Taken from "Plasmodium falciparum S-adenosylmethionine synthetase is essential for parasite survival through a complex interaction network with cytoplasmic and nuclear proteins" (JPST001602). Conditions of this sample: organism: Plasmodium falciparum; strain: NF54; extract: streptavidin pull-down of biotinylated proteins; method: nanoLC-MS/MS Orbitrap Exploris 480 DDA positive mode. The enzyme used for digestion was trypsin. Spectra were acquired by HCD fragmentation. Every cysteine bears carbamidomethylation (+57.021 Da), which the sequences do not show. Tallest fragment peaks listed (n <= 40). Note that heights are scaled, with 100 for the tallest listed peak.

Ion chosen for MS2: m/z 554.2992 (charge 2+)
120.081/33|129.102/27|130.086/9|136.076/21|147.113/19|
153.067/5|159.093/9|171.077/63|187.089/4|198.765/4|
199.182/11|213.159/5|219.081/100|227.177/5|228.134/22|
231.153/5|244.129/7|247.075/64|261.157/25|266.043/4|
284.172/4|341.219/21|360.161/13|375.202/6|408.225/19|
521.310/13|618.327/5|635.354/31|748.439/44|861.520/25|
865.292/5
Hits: {"DMLLNLFNK": 0.99}
Calculated monoisotopic mass: 1106.5794 Da | Mass error: +4.0 ppm | Bond coverage: 7 of 8 | Neutral mass: 1106.584 Da | Order taken from the database: D1-M2
Identified fragments:
mz,ion
120.081,imm(F)
129.102,y1-18
130.086,y1-17
147.113,y1
199.182,internal-LL-28
219.081,a2
227.177,internal-LL
228.134,internal-LN
244.129,y2-17
247.075,b2
261.157,y2
341.219,internal-LLN
360.161,b3
375.202,internal-NLF
408.225,y3
521.310,y4
618.327,y5-17
635.354,y5
748.439,y6
861.520,y7